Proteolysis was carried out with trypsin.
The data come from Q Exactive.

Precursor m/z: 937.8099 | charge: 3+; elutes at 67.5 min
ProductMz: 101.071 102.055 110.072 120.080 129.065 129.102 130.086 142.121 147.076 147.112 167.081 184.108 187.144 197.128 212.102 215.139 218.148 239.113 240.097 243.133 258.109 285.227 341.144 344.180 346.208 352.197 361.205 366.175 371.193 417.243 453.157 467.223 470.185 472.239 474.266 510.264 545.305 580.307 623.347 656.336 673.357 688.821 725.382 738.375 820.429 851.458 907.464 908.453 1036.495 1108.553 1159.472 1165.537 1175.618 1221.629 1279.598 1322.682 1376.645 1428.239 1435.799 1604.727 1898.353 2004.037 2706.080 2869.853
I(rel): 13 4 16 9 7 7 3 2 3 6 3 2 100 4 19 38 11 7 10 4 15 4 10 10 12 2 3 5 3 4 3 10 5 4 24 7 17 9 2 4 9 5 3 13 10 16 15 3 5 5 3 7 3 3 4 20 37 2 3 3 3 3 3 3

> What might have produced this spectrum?
TLEQLSAITHIDIPNEESFQAGAGAAK (very strong, 99%)

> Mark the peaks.
imm(Q) at 101.071, imm(E) at 102.055, imm(H) at 110.072, imm(F) at 120.080, internal AG at 129.065, y1-18 at 129.102, y1-17 at 130.086, y1 at 147.112, internal PN-28 at 184.108, a2 at 187.144, b2-18 at 197.128, internal PN at 212.102, b2 at 215.139, y2 at 218.148, internal TH at 239.113, internal EQ-18 at 240.097, internal LE at 243.133, internal EQ at 258.109, internal PNE at 341.144, b3 at 344.180, y4 at 346.208, internal ITH at 352.197, internal HID at 366.175, internal LEQ at 371.193, y5 at 417.243, internal THID at 467.223, internal PNEE at 470.185, b4 at 472.239, y6 at 474.266, y7 at 545.305, y8-17 at 656.336, y8 at 673.357, y14^2 at 688.821, b7-18 at 725.382, y9 at 820.429, y10 at 907.464, y11 at 1036.495, y12 at 1165.537, y13 at 1279.598, b12 at 1322.682, y14 at 1376.645, b13 at 1435.799, y16 at 1604.727

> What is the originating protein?
Flagellum-specific ATP synthase (HMPREF9195_02251, A0AA87TFL1, Treponema medium), residues 427 to 453.

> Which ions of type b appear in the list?
b2, b3, b4, b12 and b13.